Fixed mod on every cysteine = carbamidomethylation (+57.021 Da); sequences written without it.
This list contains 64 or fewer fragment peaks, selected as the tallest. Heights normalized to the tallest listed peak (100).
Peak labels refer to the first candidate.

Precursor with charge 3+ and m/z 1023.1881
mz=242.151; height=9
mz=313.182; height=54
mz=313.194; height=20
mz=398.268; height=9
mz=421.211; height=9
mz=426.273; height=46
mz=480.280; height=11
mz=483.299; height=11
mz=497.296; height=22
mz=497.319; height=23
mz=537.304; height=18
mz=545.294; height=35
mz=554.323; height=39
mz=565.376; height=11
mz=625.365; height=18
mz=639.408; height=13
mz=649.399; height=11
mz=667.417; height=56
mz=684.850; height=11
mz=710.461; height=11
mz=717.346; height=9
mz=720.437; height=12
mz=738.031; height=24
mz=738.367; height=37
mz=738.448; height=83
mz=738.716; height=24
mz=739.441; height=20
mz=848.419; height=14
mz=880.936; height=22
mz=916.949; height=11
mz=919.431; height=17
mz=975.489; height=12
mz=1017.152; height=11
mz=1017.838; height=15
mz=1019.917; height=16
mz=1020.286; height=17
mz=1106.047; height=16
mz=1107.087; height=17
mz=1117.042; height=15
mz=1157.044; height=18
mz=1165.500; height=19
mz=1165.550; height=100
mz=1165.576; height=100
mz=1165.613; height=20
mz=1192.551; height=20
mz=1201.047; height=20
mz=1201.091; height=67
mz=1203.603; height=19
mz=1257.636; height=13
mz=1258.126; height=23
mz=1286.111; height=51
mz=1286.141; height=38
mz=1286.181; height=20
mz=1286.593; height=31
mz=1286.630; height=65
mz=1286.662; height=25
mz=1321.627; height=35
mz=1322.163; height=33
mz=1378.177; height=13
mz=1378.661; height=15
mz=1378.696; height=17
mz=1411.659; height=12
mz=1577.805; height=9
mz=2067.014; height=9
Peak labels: {"242.151": "int(IQ)", "313.182": "b3", "426.273": "b4", "480.280": "b5-NH3", "497.296": "b5", "537.304": "b6-NH3", "545.294": "y5", "554.323": "b6", "649.399": "b7-H2O", "667.417": "b7", "717.346": "y7", "720.437": "b8-H2O", "738.448": "b8", "848.419": "y17(2+)", "916.949": "y18(2+)", "1117.042": "y22(2+)", "1157.044": "y23-NH3(2+)", "1165.550": "y23(2+)", "1192.551": "y24-NH3(2+)", "1201.091": "y24(2+)", "1203.603": "y12", "1257.636": "y25(2+)", "1286.141": "y26(2+)", "1321.627": "y27(2+)", "1378.177": "y28(2+)", "1411.659": "y14"}
First choice: AIQLAGLAPGDIDHVNAHATGTQVGDLAEGR
Reliability: fairly confident, 90%
Mods: none | Chemical formula: C130H211N41O45 | Calculated mass: 3066.5483 Da | Cleavages seen: 13 of 30 | Neutral mass: 3066.542 Da

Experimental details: Conditions of this sample: organism: Mycobacterium bovis BCG; medium: Sauton medium; extract: SDS-PAGE gel band, in-gel trypsin digest. Proteins were digested with trypsin. MS used: TripleTOF 5600.